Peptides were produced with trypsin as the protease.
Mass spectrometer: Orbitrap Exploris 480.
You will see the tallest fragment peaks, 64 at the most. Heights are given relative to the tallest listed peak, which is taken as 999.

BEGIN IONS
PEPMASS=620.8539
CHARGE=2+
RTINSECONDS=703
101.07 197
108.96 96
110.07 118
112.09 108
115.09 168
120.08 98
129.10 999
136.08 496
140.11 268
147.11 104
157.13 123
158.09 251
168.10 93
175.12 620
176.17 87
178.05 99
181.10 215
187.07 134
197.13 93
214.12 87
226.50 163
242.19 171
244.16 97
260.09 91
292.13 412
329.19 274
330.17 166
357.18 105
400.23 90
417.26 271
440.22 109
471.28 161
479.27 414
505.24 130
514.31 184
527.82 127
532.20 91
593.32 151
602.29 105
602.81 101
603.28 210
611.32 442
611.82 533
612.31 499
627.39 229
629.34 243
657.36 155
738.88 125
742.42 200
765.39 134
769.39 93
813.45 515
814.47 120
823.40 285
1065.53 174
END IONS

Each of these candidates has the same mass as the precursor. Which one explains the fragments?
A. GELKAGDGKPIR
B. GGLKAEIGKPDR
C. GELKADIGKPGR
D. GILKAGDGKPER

C fits best.

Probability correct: 0.99
Annotation:
ion	m/z
y(1)	175.12
y(8)	813.45
y(3)	329.19
y(1)-NH3	158.09
y(6)	627.39
y(7)	742.42
y(5)	514.31
y(9)++	471.28
b(2)	187.07
y(10)++	527.82
imm(R-NH3)	112.09
int ADIG	357.18